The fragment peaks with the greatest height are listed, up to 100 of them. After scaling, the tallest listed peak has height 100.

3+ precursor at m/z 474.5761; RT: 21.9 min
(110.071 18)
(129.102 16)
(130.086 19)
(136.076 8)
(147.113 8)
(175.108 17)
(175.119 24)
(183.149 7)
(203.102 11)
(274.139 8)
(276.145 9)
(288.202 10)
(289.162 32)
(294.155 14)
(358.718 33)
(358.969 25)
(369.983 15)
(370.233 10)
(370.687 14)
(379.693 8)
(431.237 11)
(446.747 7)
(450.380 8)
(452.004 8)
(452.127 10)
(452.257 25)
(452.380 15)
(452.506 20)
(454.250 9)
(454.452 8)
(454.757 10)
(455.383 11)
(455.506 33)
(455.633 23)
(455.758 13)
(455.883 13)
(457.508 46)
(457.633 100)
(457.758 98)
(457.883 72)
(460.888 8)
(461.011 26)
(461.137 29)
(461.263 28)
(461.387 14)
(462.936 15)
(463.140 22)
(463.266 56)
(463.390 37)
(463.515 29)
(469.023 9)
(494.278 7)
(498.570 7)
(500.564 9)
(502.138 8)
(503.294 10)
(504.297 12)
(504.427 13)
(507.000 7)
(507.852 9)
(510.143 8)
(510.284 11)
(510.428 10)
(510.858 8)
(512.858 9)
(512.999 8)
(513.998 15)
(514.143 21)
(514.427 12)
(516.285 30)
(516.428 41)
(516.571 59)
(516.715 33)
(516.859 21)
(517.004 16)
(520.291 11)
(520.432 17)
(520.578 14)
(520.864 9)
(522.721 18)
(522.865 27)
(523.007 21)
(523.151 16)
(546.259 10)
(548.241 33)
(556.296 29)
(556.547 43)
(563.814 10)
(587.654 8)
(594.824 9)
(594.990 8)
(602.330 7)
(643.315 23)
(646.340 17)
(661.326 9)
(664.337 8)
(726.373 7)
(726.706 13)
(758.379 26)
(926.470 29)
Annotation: 175.119 is y1, 289.162 is y2, 548.241 is y5, 661.326 is y6, 758.379 is y7, 379.693 is y7(2+), 926.470 is y9, 203.102 is b2, 664.337 is b7, 643.315 is y6-H2O, 370.687 is y7-H2O(2+), 175.108 is a2, 110.071 is immonium H
ID: TTGVHPAPLGSDNR, probability 90%
Calculated mass: 1420.7059 Da
Error: +0.4 ppm
Share of listed intensity explained: 13%
Bond coverage: 7 of 13
Neutral mass: 1420.706 Da
Order taken from the database: G3-H5, P6-A7, G10-D12

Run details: The sample is from Phaffia rhodozyma. Recorded for this sample: strain: CBS 6938; material: cells; time: 12 h culture; extract: K-ε-GG ubiquitin remnant peptide enrichment. For digestion, trypsin was used. Acquisition: HCD on Q Exactive HF-X.